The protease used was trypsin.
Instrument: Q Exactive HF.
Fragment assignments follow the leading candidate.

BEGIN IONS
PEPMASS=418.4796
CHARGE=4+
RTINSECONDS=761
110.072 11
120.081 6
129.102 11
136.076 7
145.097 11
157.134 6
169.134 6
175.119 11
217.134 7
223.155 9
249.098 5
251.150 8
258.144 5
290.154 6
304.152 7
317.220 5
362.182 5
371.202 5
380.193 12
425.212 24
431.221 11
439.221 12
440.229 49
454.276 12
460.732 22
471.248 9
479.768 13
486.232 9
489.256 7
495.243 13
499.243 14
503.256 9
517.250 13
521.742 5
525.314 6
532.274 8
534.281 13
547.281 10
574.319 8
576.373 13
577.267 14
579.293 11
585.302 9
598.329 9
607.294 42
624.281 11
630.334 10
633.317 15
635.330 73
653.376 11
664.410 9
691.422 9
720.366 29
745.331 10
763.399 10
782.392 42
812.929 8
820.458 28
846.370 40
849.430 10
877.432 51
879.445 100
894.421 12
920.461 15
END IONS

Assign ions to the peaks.
- immonium H, 110.072
- y1-H2O, 129.102
- y7(3+), 251.150
- b5(2+), 304.152
- y3, 317.220
- b7(2+), 425.212
- y4, 454.276
- b8(2+), 460.732
- b9-H2O(2+), 495.243
- b5, 607.294
- y6, 664.410
- b6, 720.366
- b7, 849.430
- b8, 920.461

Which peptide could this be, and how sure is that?
HRPSEIEASPIHIGK, probability 99%
Probably co-isolated: EHLHLPVTC[Carbamidomethyl]VDHSK, charge 4, m/z 418.71; its peaks: y3 371.202, b3 380.193, y4 486.232, b4 517.250, y5 585.302, b5 630.334, y6 745.331, y7 846.370